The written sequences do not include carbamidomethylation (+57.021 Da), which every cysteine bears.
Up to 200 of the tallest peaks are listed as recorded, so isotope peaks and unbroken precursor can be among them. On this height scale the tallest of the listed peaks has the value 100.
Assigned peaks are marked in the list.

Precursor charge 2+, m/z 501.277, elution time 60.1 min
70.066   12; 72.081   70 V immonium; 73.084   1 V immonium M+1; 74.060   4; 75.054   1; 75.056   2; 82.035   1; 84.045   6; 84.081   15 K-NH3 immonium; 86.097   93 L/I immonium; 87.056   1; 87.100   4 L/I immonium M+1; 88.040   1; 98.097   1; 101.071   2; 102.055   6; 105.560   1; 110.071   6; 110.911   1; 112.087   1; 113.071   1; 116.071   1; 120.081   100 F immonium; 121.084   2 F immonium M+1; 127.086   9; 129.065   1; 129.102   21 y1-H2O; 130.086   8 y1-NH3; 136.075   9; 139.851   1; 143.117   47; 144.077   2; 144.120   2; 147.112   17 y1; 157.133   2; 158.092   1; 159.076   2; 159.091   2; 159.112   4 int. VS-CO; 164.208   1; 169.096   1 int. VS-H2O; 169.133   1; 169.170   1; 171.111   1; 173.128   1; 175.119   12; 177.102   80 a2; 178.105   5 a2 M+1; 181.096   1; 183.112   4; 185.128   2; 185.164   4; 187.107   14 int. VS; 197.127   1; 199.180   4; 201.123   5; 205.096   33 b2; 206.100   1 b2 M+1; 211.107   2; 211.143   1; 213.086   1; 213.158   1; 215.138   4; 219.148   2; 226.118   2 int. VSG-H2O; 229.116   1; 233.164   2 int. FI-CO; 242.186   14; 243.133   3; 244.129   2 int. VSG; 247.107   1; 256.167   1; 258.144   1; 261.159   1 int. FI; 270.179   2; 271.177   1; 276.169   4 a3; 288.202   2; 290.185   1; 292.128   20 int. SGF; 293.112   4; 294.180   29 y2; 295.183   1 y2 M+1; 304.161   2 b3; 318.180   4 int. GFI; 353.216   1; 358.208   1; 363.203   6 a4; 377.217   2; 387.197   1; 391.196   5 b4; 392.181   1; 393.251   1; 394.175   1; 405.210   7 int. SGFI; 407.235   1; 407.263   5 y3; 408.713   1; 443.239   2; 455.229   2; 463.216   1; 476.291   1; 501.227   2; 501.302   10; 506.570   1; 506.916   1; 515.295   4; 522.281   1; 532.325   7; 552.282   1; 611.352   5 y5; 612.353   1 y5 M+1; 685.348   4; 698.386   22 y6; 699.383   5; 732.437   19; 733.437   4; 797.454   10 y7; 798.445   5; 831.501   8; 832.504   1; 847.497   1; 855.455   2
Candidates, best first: {"GFVSGFIFK": 0.99}
PTMs: none | Molecular formula: C51H72N10O11 | Monoisotopic mass: 1000.5382 Da | Cleavages seen: 6 of 8 | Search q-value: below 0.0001 | Organism: Phaeodactylum tricornutum | Observed mass: 1000.539 Da

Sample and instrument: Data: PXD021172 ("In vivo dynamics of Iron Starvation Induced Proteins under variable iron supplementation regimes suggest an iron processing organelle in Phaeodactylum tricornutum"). organism=Phaeodactylum tricornutum. Conditions of this sample: material: cells. The protease used was trypsin. Instrument for these spectra: Q Exactive Plus.